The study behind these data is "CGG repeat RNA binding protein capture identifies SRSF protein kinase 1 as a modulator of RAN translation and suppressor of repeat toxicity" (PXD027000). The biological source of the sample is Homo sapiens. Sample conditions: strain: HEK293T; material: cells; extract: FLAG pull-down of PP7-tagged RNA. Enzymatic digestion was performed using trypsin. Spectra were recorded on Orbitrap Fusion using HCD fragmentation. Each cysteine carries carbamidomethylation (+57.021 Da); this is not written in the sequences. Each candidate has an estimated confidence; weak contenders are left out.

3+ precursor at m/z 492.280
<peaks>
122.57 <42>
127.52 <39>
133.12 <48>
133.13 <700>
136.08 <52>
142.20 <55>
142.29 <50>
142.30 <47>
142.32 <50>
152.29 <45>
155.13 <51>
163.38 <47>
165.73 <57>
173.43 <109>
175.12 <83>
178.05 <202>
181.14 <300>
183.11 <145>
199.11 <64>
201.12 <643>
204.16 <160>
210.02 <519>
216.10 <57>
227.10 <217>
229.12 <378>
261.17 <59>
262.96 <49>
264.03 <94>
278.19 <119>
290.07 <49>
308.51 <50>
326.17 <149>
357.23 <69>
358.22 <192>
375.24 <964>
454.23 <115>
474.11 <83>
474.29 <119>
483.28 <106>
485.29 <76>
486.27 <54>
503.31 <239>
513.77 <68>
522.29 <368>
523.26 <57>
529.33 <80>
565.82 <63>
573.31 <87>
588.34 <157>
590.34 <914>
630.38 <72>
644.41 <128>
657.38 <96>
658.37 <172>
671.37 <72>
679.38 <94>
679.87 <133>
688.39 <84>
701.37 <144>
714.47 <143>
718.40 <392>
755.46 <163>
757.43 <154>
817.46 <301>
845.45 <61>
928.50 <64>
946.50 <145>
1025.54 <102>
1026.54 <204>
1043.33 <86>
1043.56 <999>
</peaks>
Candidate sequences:
#1 VEAK(+4.03)PEVQSQPPR(+6.02), firm
PTMs: a SILAC label on K4 and a heavy SILAC label on R13
Explained intensity: 69%
Source protein: Ras GTPase-activating protein-binding protein 2 (G3BP2, Q9UN86)
Taxon: Homo sapiens
Peak labels: 1043.56 y9+, 375.24 y3+, 590.34 y5+, 201.12 a2+, 718.40 y6+, 229.12 b2+, 522.29 y9++, 817.46 y7+, 181.14 y1+, 503.31 y4+, 227.10 PE internal, 1026.54 y9-NH3+, 358.22 y3-NH3+, 658.37 b6+, 204.16 AK(+4.03) internal, 588.34 y10++, 757.43 b7+, 326.17 PEV internal, 946.50 y8+, 701.37 y6-NH3+, 679.87 y12-NH3++, 278.19 y2+, 454.23 PEVQ internal, 1025.54 y9-H2O+, 679.38 y12-H2O++, 573.31 y5-NH3+, 688.39 y12++, 529.33 b5+, 485.29 y4-H2O+, 357.23 y3-H2O+, 513.77 y9-NH3++, 928.50 y8-H2O+, 199.11 PE-CO internal, 261.17 y2-NH3+, 216.10 QS internal, 486.27 prec-H2O+++